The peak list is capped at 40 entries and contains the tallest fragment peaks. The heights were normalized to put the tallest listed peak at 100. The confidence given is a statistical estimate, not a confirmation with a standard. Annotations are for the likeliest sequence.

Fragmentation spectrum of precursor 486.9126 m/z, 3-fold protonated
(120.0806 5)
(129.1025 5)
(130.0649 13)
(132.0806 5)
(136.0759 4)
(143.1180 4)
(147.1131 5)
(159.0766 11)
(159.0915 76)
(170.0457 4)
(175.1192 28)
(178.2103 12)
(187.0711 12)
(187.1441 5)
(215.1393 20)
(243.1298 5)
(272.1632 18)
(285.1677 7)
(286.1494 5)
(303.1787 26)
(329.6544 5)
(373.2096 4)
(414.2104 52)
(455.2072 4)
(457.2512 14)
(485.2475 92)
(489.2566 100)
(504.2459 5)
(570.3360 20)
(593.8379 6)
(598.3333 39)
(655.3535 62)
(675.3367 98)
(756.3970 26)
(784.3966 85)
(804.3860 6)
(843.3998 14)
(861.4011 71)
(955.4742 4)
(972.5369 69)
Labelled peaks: y1 175.1192, y2 303.1787, y3 489.2566, y4 675.3367, y5 804.3860, y6 861.4011, b2 285.1677, b3 414.2104, b4 485.2475, b4++ 243.1298, b5 598.3333, b6 655.3535, b7 784.3966, y2-NH3 286.1494, a4 457.2512, a5 570.3360, a7 756.3970, internal-GE-CO 159.0766, internal-GE 187.0711, W immonium 159.0915
Suggested sequence: RQEALGEWWQR [99%]
Mods: none; Elemental formula: C65H95N21O18; Precursor error: -0.3 ppm; Intensity explained: 80%; Measured neutral mass: 1457.716 Da; Order not shown by the fragments: R1-Q2

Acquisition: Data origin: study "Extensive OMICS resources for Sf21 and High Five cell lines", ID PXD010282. The study's record names Spodoptera frugiperda and Trichoplusia ni. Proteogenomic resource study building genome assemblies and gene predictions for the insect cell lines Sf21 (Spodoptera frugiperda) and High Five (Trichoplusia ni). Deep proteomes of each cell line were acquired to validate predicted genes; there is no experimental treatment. Sample conditions: strain: High Five; material: cells; extract: tryptic peptides, high pH reversed-phase prefractionated; method: MaxQuant Andromeda peak list, HCD FTMS. The digesting enzyme was trypsin. Peaks come from MaxQuant's processed lists, in which most multiply charged fragments are given as 1+.